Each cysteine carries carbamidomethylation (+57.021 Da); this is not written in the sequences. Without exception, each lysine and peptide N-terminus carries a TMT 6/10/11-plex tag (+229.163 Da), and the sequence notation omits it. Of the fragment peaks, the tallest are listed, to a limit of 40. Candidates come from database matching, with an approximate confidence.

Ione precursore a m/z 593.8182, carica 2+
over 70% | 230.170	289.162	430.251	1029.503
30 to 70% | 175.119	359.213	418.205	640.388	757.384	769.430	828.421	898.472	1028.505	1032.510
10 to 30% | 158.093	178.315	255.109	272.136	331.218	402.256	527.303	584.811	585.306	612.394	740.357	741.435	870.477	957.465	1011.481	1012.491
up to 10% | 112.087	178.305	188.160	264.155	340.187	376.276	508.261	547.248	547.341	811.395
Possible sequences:
  EAPLEENR (confidence 0.99)
Mods: only the fixed ones | Chemical formula: C47[13C]4H84N13[15N]O18 | Calculated mass: 1185.6193 Da | Error: +2.2 ppm | Intensity explained: 73% | Bonds covered: 7 of 7 | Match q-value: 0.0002 | Measured neutral mass: 1185.622 Da | Stretches of unproven order: none
Ions assigned: y1 (175.119), y2 (289.162), y3 (418.205), y4 (547.248), y6 (757.384), y7 (828.421), b1 (359.213), b2 (430.251), b3 (527.303), b4 (640.388), b5 (769.430), b6 (898.472), y1-NH3 (158.093), y2-NH3 (272.136), y6-NH3 (740.357), y7-NH3 (811.395), a1 (331.218), a2 (402.256), a4 (612.394), a5 (741.435), a6 (870.477), p-H2O++ (584.811), p-NH3++ (585.306), internal PLE (340.187), R-NH3 immonium (112.087), whole tag (230.170)

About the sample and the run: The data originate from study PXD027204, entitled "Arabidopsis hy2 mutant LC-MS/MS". The sample was sourced from Arabidopsis thaliana. Conditions of this sample: strain: Col-4; material: seedlings; genotype: wild type; medium: half-strength Murashige and Skoog, 1% sucrose, agar; fraction: 5. The protein sample was treated with trypsin for digestion. The measurements used Orbitrap Fusion Lumos as the mass spectrometer and HCD for fragmentation.